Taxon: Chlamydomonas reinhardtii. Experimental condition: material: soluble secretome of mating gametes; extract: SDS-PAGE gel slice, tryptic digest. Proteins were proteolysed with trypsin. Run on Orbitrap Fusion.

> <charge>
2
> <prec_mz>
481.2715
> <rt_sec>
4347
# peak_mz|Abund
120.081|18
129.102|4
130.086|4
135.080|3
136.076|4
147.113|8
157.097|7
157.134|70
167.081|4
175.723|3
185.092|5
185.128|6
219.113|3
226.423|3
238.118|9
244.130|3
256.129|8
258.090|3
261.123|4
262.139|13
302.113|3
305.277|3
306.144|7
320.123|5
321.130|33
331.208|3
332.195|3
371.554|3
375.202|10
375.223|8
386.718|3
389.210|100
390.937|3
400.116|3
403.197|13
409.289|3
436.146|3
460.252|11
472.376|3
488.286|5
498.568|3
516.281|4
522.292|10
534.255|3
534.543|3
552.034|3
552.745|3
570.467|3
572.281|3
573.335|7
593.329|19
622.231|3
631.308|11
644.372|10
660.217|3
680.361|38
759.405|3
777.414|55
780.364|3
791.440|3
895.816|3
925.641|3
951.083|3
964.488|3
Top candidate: AIPSAFLDK
Match probability: 50%
Close rivals: ALPSAFLDK, 50%
The I/L forms fit the peaks equally well.
Neutral mass: 960.528 Da
Marked peaks (top candidate): 389.210 -> y7 2+ | 157.134 -> a2 | 777.414 -> y7 | 680.361 -> y6 | 593.329 -> y5 | 120.081 -> F immonium | 262.139 -> y2 | 403.197 -> int. PSAF | 631.308 -> int. PSAFLD | 522.292 -> y4 | 238.118 -> int. PSA-H2O | 256.129 -> int. PSA | 147.113 -> y1 | 375.223 -> y3 | 157.097 -> int. PS-CO | 306.144 -> int. SAF | 185.128 -> b2 | 185.092 -> int. PS | 130.086 -> y1-NH3 | 129.102 -> y1-H2O | 516.281 -> int. PSAFL | 167.081 -> int. PS-H2O | 759.405 -> y7-H2O | 219.113 -> int. AF | 244.130 -> y2-H2O | 332.195 -> int. AFL